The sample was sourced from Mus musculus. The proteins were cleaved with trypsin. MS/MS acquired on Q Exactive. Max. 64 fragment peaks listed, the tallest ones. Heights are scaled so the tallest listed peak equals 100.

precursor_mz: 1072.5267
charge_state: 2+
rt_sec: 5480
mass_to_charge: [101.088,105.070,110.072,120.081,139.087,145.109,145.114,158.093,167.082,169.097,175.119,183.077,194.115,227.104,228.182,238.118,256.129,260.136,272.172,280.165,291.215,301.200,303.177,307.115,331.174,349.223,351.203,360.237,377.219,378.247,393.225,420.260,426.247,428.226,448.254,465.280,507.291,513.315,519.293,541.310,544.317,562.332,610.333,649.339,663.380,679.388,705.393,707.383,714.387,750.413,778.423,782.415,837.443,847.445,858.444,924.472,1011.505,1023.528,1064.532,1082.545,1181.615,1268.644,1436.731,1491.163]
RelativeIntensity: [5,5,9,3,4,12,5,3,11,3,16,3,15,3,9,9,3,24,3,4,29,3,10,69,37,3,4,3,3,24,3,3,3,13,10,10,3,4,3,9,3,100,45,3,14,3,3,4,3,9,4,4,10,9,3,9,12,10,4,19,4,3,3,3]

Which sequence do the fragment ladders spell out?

Neutral mass 2143.039 Da (precursor m/z 1072.5267, 2+).

Reading the y ions from the C-terminus, with water plus a proton (19.018) as the start:
y1 291.215: +272.197 = K(+144.10)
y2 378.247: +87.032 = S
y3 465.280: +87.033 = S
y4 562.332: +97.052 = P
y5 663.380: +101.048 = T
y6 750.413: +87.033 = S
y7 837.443: +87.030 = S
y8 924.472: +87.029 = S
y9 1011.505: +87.033 = S
y10 1082.545: +71.040 = A
y11 1181.615: +99.070 = V
y12 1268.644: +87.029 = S
y14 1436.731: +168.087 = maybe A + P; order not shown
Taking the last y ion from MH+ leaves 707.32 = a gap of unknown composition

For the b series, read from the N-terminus and start from a proton (1.007):
b1 260.136: +259.129 = D with the terminal +144.10
b2 331.174: +71.038 = A
b3 428.226: +97.052 = P
b4 541.310: +113.084 = L/I

Between the cleavages of b 541.310 and y 1436.731, by the precursor mass: 167.01 = S(+79.97)

Combined: [+144.1021]-DAPLS[+79.9663][168.087 Da]SVASSSSTPSSK[+144.1021]. These steps give only the mass of each gap. Each L may be isoleucine.

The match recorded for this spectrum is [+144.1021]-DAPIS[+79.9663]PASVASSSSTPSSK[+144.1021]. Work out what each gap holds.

The gap of 168.087 is PA, calculated 168.090.
Calculated mass 2143.029 Da; observed 2143.039 Da.

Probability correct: 99%
Fragment matches: y1 at 291.215; y2 at 378.247; y3 at 465.280; y4 at 562.332; y5 at 663.380; y6 at 750.413; y7 at 837.443; y8 at 924.472; y9 at 1011.505; y10 at 1082.545; y11 at 1181.615; y12 at 1268.644; y14 at 1436.731; b1 at 260.136; b2 at 331.174; b3 at 428.226; b4 at 541.310; y2-18 at 360.237; y3-17 at 448.254; y4-18 at 544.317; y10-18 at 1064.532; y17-98^2 at 858.444; b5-98 at 610.333; b6-98 at 707.383; b7-98 at 778.423; a2 at 303.177; a4 at 513.315; parent-98^2 at 1023.528; internal-AP at 169.097; internal-PAS-18 at 238.118; internal-PAS at 256.129; cleaved tag at 145.109